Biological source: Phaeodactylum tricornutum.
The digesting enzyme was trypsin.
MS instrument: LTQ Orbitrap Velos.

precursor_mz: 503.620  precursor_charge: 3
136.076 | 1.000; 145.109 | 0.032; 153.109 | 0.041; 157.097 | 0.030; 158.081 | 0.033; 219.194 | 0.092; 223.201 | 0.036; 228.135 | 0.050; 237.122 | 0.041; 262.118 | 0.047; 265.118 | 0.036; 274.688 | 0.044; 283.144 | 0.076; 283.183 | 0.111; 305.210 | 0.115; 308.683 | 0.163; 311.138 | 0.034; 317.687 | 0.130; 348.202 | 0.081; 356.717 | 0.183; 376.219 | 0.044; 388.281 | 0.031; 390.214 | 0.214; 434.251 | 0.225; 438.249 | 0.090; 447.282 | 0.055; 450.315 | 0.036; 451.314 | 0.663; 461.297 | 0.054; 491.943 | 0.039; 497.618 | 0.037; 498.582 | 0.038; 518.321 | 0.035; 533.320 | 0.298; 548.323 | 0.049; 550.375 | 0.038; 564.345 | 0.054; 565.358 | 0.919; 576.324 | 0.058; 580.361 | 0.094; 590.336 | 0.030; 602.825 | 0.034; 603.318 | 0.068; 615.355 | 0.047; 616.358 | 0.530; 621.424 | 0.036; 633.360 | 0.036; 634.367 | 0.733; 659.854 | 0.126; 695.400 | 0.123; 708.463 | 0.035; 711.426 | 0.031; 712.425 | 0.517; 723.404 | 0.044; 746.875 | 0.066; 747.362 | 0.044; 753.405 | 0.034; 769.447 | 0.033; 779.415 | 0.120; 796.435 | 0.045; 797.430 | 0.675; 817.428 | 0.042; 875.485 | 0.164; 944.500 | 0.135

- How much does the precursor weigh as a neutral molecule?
  Applying (m/z − 1.00728) × 3 yields 1507.838 Da.

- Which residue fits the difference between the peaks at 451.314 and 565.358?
  A difference of 114.044 is observed; it matches asparagine (N), residue mass 114.043.

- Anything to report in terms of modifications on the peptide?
  Yes, as follows: an iTRAQ 8-plex tag on the N-terminus and an iTRAQ 8-plex tag on K7.

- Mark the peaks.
  * 451.314 = y1 +K[iTRAQ8plex]
* 565.358 = y2 +N
* 283.183 = y2 2+
* 712.425 = y3 +F
* 356.717 = y3 2+
* 875.485 = y4 +Y
* 438.249 = y4 2+
* 434.251 = b1 +[iTRAQ8plex]-E
* 533.320 = b2 +V
* 634.367 = b3 +T
* 797.430 = b4 +Y
* 944.500 = b5 +F
* 548.323 = y2-NH3
* 695.400 = y3-NH3
* 348.202 = y3-NH3 2+
* 616.358 = b3-H2O
* 779.415 = b4-H2O
* 497.618 = precursor-H2O 3+
* 237.122 = TY-CO internal
* 262.118 = FN internal
* 265.118 = TY internal
* 283.144 = YF-CO internal
* 311.138 = YF internal
* 136.076 = immonium Y
* 305.210 = intact tag

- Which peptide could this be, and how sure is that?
  [iTRAQ8plex]-EVTYFNK[iTRAQ8plex] - 99%

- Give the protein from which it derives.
  thioredoxin-disulfide reductase (NADPH) (PHATRDRAFT_51055, B7G326), residues 266 to 272.